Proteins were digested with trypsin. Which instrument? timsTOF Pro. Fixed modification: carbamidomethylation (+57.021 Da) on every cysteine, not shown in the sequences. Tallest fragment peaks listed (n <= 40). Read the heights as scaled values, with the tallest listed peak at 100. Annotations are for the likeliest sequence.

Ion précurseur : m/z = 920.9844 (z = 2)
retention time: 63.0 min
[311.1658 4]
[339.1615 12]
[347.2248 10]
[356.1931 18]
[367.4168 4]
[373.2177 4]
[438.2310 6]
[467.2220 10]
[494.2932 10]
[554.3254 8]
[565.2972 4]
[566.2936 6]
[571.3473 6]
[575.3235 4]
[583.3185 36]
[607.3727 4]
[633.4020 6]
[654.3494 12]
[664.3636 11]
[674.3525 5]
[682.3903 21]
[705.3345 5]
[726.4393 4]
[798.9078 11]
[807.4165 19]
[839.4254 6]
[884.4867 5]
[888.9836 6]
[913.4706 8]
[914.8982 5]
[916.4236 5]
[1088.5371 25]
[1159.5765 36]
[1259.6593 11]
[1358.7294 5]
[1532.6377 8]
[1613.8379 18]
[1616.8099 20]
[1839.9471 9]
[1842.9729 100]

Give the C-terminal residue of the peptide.
Lysine, symbol K.

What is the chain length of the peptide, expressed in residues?
The peptide is 16 residues long.

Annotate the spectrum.
347.2248 (y3 +TVK); 494.2932 (y4 +F); 607.3727 (y5 +I); 884.4867 (y7 +NY); 1088.5371 (y9 +GM(+15.99)); 1159.5765 (y10 +A); 1613.8379 (y14); 807.4165 (y14++); 356.1931 (b3 +VQQ); 583.3185 (b5 +QV); 682.3903 (b6 +V); 798.9078 (y14-NH3++); 339.1615 (b3-NH3); 467.2220 (b4-NH3); 566.2936 (b5-NH3); 888.9836 (precursor-CH4SO++)

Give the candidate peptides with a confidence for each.
1. VQQQVVAGM(+15.99)NYIFTVK (high, 99%)

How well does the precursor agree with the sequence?
The calculated value is m/z 920.9849, and the resulting error is -0.6 ppm.

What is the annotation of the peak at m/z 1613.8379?
The ion at m/z 1613.8379 is y14, corresponding to the last 14 residues (QQVVAGMNYIFTVK), charge 1+.